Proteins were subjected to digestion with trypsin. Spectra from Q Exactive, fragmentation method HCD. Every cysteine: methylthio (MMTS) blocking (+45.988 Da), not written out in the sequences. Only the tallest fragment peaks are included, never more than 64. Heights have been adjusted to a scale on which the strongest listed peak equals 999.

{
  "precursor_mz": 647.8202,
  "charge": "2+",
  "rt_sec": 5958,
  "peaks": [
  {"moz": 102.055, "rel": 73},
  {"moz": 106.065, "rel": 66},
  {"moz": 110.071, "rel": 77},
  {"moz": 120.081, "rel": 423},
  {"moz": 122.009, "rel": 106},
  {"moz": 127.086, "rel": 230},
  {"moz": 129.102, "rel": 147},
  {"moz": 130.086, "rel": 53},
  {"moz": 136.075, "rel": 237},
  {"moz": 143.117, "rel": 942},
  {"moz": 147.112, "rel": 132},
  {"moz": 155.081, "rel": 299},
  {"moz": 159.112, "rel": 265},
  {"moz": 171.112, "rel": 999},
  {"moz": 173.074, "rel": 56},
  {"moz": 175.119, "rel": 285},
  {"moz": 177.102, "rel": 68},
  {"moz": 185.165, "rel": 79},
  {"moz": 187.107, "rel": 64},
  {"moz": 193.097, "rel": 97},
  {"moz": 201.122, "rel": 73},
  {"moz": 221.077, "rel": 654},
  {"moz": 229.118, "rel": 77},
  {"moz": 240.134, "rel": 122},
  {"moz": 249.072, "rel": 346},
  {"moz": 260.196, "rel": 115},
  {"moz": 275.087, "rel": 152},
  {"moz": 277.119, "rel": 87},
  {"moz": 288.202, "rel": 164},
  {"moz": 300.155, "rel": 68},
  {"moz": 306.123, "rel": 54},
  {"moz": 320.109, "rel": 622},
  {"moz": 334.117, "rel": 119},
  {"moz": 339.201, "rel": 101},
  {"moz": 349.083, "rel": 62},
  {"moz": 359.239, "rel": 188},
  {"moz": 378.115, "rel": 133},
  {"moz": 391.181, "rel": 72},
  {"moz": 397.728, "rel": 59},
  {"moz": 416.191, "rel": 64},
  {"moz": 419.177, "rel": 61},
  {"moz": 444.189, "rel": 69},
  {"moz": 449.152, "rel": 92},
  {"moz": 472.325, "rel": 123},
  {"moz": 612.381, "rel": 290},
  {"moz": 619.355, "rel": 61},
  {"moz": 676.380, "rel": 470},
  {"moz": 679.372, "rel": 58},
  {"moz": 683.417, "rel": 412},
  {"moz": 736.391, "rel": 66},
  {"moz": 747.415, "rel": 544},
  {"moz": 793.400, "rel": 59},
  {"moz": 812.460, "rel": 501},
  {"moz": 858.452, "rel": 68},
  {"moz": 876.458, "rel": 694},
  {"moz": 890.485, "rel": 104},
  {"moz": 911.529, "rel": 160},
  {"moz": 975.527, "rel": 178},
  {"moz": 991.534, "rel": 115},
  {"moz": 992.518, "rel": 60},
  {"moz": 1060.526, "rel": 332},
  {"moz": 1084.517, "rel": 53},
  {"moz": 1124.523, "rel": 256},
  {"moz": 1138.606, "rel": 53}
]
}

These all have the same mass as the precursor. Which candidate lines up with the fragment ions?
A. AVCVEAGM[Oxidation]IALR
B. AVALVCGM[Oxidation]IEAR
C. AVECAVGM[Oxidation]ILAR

Candidate A.

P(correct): 99%
Peaks accounted for:
immonium E	102.055
a2	143.117
b2	171.112
y1	175.119
VE-CO internal	201.122
VC-CO internal	221.077
VE internal	229.118
VC internal	249.072
y2	288.202
VEA internal	300.155
b3	320.109
y3	359.239
CVE internal	378.115
a4	391.181
b4	419.177
CVEA internal	449.152
y4	472.325
y6-CH4SO	612.381
y5	619.355
y6	676.380
y7-CH4SO	683.417
y7	747.415
y8-CH4SO	812.460
y8-H2O	858.452
y8	876.458
y9-CH4SO	911.529
y9	975.527
y10-CH4SO	1060.526
y10	1124.523